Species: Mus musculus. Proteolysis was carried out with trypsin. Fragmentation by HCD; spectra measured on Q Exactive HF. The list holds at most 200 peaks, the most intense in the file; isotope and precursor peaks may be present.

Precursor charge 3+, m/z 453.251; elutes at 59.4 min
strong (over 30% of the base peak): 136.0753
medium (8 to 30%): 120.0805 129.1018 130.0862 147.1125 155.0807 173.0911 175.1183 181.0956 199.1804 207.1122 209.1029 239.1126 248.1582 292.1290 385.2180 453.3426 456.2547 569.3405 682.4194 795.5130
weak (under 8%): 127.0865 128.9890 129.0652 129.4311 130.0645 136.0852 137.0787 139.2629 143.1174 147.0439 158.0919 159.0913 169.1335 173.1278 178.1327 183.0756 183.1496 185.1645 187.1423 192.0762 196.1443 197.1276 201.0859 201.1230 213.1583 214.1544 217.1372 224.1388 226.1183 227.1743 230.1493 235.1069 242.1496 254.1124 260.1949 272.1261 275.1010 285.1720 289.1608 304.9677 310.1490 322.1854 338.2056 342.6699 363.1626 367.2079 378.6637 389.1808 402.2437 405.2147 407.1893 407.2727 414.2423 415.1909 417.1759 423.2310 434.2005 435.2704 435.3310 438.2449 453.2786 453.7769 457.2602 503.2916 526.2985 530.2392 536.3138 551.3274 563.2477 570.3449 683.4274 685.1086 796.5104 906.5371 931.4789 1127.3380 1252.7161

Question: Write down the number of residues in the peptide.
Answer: 12 residues in total.

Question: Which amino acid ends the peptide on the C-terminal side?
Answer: That is lysine (K).

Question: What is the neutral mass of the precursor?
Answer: 1356.731 Da = 3 × (m/z − 1.00728).

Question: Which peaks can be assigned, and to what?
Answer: y1 +K at 147.1125, y2 +T at 248.1582, y3 +H at 385.2180, y4 +A at 456.2547, y5 +L at 569.3405, y5++ at 285.1720, y6 +L at 682.4194, y7 +L at 795.5130, b2 +EA at 201.0859, b3 +A at 272.1261, b5 +YQ at 563.2477, y1-H2O at 129.1018, y1-NH3 at 130.0862, y2-H2O at 230.1493, y3-H2O at 367.2079, y4-H2O at 438.2449, y5-H2O at 551.3274, y8-NH3 at 906.5371, b2-H2O at 183.0756, b3-H2O at 254.1124, b4-H2O at 417.1759, a2 at 173.0911, int. LL-CO at 199.1804, int. AY-CO at 207.1122, int. AH at 209.1029, int. QL-CO at 214.1544, int. LL at 227.1743, int. AY at 235.1069, int. HT at 239.1126, int. QL at 242.1496, int. YQ at 292.1290, int. AHT at 310.1490, int. LAH at 322.1854, int. AYQ at 363.1626, int. YQL at 405.2147, int. LAHT at 423.2310, int. AAYQ at 434.2005, int. LLAH at 435.2704, immonium Y at 136.0753, immonium Y isotope at 137.0787, y4 isotope at 457.2602, y5 isotope at 570.3449, y6 isotope at 683.4274, y7 isotope at 796.5104

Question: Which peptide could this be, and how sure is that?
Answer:
#1 EAAYQLLLAHTK, probability 99%

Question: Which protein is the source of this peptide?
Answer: Testis expressed 13B (Tex13b, Q99MW5), residues 122 to 133.

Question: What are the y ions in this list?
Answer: y1, y2, y3, y4, y5, y6 and y7.